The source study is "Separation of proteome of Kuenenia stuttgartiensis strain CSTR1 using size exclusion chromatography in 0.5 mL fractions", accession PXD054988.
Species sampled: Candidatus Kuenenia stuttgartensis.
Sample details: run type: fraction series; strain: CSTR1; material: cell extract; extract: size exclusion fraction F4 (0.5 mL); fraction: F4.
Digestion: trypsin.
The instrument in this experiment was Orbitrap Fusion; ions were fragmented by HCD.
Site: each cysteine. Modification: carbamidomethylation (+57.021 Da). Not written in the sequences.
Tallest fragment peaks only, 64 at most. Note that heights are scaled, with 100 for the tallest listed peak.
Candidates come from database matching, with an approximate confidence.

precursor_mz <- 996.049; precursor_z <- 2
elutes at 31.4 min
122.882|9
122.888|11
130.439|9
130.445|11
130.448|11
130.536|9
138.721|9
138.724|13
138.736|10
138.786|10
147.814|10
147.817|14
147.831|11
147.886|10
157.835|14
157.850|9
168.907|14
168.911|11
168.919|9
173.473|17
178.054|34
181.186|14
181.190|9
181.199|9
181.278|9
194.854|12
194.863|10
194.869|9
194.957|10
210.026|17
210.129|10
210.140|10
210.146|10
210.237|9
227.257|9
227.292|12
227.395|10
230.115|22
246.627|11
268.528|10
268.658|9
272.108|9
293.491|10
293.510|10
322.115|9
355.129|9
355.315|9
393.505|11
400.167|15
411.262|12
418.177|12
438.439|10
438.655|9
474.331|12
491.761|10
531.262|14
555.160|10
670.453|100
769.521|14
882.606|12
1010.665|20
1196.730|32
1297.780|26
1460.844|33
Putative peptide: GMTQIYTGEGALVPVTLIK
Chance of being right: 99%
Mods: none
Theoretical neutral mass: 1990.0809 Da
Share of listed intensity explained: 35%
Protein match: Large ribosomal subunit protein uL3 (rplC, A0A2C9CKH7)
Order not fixed by the main ion series: G1-Q4, G8-E9, G10-A11, P14-V15, T16-K19
Ions assigned:
m/z 272.11: b3-H2O
m/z 400.17: b4-H2O
m/z 411.26: internal PVTL
m/z 418.18: b4
m/z 474.33: y4
m/z 531.26: b5
m/z 670.45: y6
m/z 769.52: y7
m/z 882.61: y8
m/z 1010.67: y10
m/z 1196.73: y12
m/z 1297.78: y13
m/z 1460.84: y14